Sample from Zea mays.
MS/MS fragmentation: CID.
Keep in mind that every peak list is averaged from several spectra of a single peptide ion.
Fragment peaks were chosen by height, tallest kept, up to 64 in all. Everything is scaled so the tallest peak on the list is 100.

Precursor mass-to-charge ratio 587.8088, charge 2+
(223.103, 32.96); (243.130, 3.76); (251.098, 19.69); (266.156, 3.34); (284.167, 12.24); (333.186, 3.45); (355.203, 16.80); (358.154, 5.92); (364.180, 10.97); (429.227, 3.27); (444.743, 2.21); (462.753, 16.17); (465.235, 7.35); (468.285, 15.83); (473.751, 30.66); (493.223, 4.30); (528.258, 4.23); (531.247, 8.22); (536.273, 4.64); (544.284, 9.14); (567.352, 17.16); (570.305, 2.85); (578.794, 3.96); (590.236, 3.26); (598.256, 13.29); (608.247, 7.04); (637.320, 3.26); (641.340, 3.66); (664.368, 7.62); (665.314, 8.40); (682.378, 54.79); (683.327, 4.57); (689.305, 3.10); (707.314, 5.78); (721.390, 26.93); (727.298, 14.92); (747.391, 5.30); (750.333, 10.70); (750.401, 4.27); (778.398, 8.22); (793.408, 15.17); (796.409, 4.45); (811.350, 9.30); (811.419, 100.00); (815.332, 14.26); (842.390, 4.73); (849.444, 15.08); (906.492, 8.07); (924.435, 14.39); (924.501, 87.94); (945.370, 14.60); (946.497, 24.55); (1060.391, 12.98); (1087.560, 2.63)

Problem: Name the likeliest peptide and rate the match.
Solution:
- SYLEDVIAHK	99%

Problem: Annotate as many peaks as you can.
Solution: 284.167: y2; 355.203: y3; 468.285: y4; 567.352: y5; 682.378: y6; 811.419: y7; 924.501: y8; 462.753: y8^2; 1087.560: y9; 544.284: y9^2; 251.098: b2; 364.180: b3; 493.223: b4; 608.247: b5; 707.314: b6; 266.156: y2-H2O; 664.368: y6-H2O; 793.408: y7-H2O; 906.492: y8-H2O; 590.236: b5-H2O; 689.305: b6-H2O; 223.103: a2; 578.794: prec-H2O^2; 243.130: int. LE; 358.154: int. LED

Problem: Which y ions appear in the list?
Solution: y2, y3, y4, y5, y6, y7, y8 and y9.

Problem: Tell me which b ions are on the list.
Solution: b2, b3, b4, b5 and b6.

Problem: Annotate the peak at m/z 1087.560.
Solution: At m/z 1087.560: y9, corresponding to the last 9 residues (YLEDVIAHK), charge 1+.

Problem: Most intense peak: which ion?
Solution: m/z 811.419 is identified as y7, representing the last 7 residues (EDVIAHK), charge 1+.